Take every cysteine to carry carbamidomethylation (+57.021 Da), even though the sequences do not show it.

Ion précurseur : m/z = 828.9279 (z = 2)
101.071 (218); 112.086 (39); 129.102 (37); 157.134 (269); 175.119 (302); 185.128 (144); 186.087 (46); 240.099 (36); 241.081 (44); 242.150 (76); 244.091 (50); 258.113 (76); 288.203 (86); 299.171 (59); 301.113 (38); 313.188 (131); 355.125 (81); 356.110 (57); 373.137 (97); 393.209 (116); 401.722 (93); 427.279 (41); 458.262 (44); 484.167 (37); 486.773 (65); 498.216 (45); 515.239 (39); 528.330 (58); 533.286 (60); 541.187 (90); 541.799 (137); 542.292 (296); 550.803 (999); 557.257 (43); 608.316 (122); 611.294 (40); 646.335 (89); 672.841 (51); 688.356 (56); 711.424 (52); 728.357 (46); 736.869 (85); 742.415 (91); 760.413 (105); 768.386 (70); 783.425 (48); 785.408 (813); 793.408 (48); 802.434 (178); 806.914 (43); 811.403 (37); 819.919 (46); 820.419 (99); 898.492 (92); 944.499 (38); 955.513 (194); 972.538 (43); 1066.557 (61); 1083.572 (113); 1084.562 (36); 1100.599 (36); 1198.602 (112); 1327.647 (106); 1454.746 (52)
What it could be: {"ALQEDQGLPCTRLR": "firm"}
Modified residues: only the fixed ones | Theoretical neutral mass: 1655.8413 Da | Precursor error: -0.1 ppm | Observed mass: 1655.841 Da | Residues the ladder does not order: P9-R12
What each peak is:
* 550.803 = y9++
* 785.408 = y6-NH3
* 175.119 = y1
* 542.292 = y9-NH3++
* 157.134 = a2
* 101.071 = immonium Q
* 955.513 = y8-NH3
* 802.434 = y6
* 185.128 = b2
* 541.799 = y9-H2O++
* 313.188 = b3
* 608.316 = y10++
* 1083.572 = y9-NH3
* 1198.602 = y10-NH3
* 1327.647 = y11-NH3
* 820.419 = parent-NH3++
* 373.137 = int QED
* 898.492 = y7-NH3
* 288.203 = y2
* 736.869 = y12++
* 355.125 = int QED-H2O
* 242.150 = int LQ
* 486.773 = y8++
* 299.171 = int QGL
* 528.330 = y4-NH3
* 688.356 = y5-NH3
* 672.841 = y11++
* 244.091 = int DQ
* 793.408 = y13++
* 819.919 = parent-H2O++
* 186.087 = int QG
* 728.357 = y12-NH3++
* 458.262 = y7++
* 972.538 = y8
* 557.257 = b5
* 427.279 = y3-NH3
* 515.239 = int PCTR
* 112.086 = immonium R-NH3
* 301.113 = int DQG
* 1100.599 = y9

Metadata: The sample: run type: standard. Frag. method: HCD. The peptides are synthetic standards.